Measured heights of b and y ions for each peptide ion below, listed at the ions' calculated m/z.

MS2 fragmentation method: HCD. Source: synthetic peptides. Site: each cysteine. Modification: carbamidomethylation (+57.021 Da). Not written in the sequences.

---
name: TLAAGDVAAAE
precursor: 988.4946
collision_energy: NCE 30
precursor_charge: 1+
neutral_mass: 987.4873
mzs: [215.139, 286.176, 357.213, 361.172, 529.262, 628.330, 699.367, 770.404]
intensities: [51.0, 65.0, 33.0, 22.0, 100.0, 58.0, 45.0, 24.0]
assignment: ["b2", "b3", "b4", "y4", "b6", "b7", "b8", "b9"]

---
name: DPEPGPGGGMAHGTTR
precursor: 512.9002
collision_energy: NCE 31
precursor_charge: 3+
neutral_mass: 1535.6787
mzs: [175.119, 213.087, 276.167, 286.151, 321.670, 342.130, 377.214, 415.701, 434.236, 444.211, 472.722, 521.248, 549.759, 571.295, 598.285, 642.332, 662.807, 773.372, 830.394, 887.415, 944.437, 1041.489, 1098.511]
intensities: [4.0, 28.0, 1.0, 5.0, 2.0, 24.0, 1.0, 3.0, 13.0, 6.0, 11.0, 63.0, 48.0, 10.0, 100.0, 7.0, 1.0, 2.0, 3.0, 3.0, 5.0, 2.0, 3.0]
assignment: ["y1", "b2", "y2", "y5 2+", "y6 2+", "b3", "y3", "y8 2+", "y4", "y9 2+", "y10 2+", "y11 2+", "y12 2+", "y5", "y13 2+", "y6", "y14 2+", "y7", "y8", "y9", "y10", "y11", "y12"]

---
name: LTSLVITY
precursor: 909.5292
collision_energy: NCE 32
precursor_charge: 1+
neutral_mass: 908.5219
mzs: [215.139, 283.129, 302.171, 415.255, 514.324, 728.455]
intensities: [43.5, 43.5, 95.7, 100.0, 79.7, 15.9]
assignment: ["b2", "y2", "b3", "b4", "b5", "b7"]

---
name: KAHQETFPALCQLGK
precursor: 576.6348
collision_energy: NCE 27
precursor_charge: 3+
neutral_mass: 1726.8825
mzs: [200.139, 204.134, 317.218, 337.198, 348.177, 359.699, 421.711, 443.744, 470.238, 505.756, 517.279, 562.298, 594.299, 605.308, 695.347, 696.353, 718.392, 789.429, 842.416, 886.482, 1010.505, 1033.550]
intensities: [13.5, 3.8, 1.9, 1.9, 13.5, 3.8, 34.6, 100.0, 11.5, 11.5, 5.8, 3.8, 1.9, 17.3, 13.5, 3.8, 28.9, 17.3, 30.8, 53.9, 3.8, 1.9]
assignment: ["b2", "y2", "y3", "b3", "b6 2+", "y6 2+", "b7 2+", "y8 2+", "b8 2+", "b9 2+", "y9 2+", "b10 2+", "b5", "y5", "b6", "y12 2+", "y6", "y7", "b7", "y8", "b9", "y9"]

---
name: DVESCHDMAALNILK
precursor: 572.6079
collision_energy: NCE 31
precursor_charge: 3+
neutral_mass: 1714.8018
mzs: [147.113, 215.103, 260.197, 344.145, 373.281, 487.324, 563.308, 600.408, 643.323, 671.445, 686.839, 742.482, 751.361, 843.294, 873.523, 988.550, 1125.609]
intensities: [31.0, 48.3, 34.5, 6.9, 6.9, 13.8, 48.3, 13.8, 27.6, 27.6, 51.7, 17.2, 100.0, 3.4, 17.2, 31.0, 13.8]
assignment: ["y1", "b2", "y2", "b3", "y3", "y4", "y10 2+", "y5", "y11 2+", "y6", "y12 2+", "y7", "y13 2+", "b7", "y8", "y9", "y10"]

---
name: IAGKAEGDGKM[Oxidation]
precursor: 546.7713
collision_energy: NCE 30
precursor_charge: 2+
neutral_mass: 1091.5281
mzs: [166.053, 185.128, 242.150, 294.148, 351.170, 370.245, 426.200, 441.282, 454.711, 464.248, 466.197, 490.229, 523.218, 570.325, 652.261, 723.298, 742.373, 799.394, 851.393, 908.414, 927.489, 979.451]
intensities: [77.0, 35.0, 5.0, 10.0, 35.0, 14.0, 15.0, 14.0, 78.0, 8.0, 4.0, 100.0, 29.0, 15.0, 26.0, 65.0, 23.0, 6.0, 6.0, 35.0, 21.0, 15.0]
assignment: ["y1", "b2", "b3", "y2", "y3", "b4", "y8 2+", "b5", "y9 2+", "b10 2+", "y4", "y10 2+", "y5", "b6", "y6", "y7", "b8", "b9", "y8", "y9", "b10", "y10"]

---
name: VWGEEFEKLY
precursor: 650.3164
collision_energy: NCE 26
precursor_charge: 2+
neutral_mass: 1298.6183
mzs: [182.081, 286.155, 295.165, 343.176, 423.260, 472.219, 503.237, 552.303, 559.779, 600.782, 699.371, 748.330, 828.414, 877.373, 957.456, 1005.468, 1014.478, 1118.552, 1200.557]
intensities: [18.0, 53.0, 9.0, 5.0, 9.0, 5.0, 2.0, 5.0, 7.0, 25.0, 9.0, 3.0, 11.0, 8.0, 6.0, 13.0, 100.0, 15.0, 12.0]
assignment: ["y1", "b2", "y2", "b3", "y3", "b4", "b8 2+", "y4", "b9 2+", "y9 2+", "y5", "b6", "y6", "b7", "y7", "b8", "y8", "b9", "y9"]